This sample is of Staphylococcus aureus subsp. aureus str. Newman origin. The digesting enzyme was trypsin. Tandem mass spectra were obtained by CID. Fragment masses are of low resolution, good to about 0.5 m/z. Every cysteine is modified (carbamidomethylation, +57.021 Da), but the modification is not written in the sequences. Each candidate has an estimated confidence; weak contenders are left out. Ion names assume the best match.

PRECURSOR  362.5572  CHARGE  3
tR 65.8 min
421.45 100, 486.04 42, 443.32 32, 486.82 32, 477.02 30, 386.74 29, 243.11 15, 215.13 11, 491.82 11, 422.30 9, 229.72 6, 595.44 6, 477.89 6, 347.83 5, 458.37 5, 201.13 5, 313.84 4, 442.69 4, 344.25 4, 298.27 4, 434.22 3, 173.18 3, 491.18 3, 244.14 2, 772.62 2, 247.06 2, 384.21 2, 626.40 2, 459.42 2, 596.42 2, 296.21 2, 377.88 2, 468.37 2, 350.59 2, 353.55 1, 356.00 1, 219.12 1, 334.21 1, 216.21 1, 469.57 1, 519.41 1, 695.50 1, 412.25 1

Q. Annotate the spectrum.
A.
y(7): 772.62
y(7)^2: 386.74
y(8)^2: 443.32
b(2): 201.13
a(2): 173.18

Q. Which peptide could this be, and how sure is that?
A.
  LSLPGVNIHK(+8) 99%

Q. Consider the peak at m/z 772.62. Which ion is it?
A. What appears at m/z 772.62 is y(7), namely the last 7 residues (PGVNIHK), charge 1+.

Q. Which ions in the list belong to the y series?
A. y7 and y8.

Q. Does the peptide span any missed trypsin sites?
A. Missed cleavages: none.